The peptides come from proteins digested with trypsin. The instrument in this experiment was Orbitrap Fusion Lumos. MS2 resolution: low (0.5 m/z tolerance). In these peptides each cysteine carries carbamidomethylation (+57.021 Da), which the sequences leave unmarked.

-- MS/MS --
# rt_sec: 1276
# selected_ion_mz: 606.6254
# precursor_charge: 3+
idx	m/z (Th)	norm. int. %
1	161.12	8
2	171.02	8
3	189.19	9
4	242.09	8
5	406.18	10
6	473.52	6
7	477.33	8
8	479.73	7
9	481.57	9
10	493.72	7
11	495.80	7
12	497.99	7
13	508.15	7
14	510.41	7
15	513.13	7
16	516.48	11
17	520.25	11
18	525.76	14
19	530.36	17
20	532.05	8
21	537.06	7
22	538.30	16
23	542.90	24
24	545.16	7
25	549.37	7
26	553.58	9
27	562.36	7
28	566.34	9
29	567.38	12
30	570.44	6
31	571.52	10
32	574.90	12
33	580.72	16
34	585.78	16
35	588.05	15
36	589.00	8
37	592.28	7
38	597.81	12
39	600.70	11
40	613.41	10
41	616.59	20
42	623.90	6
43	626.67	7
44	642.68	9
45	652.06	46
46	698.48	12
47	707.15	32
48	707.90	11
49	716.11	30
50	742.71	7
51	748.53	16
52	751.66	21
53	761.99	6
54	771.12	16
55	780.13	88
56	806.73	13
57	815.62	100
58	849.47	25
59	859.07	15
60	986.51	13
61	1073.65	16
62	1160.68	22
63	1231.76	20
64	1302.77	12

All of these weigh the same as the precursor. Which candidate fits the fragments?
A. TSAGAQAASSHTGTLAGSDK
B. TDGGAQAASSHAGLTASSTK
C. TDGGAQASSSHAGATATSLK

Choose A, TSAGAQAASSHTGTLAGSDK. Counting the matched b and y ions gives 22 for A, 6 for B and 4 for C.

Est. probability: 99%
Peaks accounted for: 161.12 = a2; 189.19 = b2; 406.18 = y4; 477.33 = y5; 493.72 = y10++; 516.48 = b6; 570.44 = b7-NH3; 580.72 = y12++; 600.70 = p-H2O+++; 616.59 = y13++; 652.06 = y14++; 707.15 = b16++; 716.11 = y15++; 742.71 = y16-H2O++; 748.53 = y8; 751.66 = y16++; 771.12 = y17-H2O++; 780.13 = y17++; 806.73 = y18-H2O++; 815.62 = y18++; 849.47 = y9; 859.07 = y19++; 986.51 = y10; 1073.65 = y11; 1160.68 = y12; 1231.76 = y13; 1302.77 = y14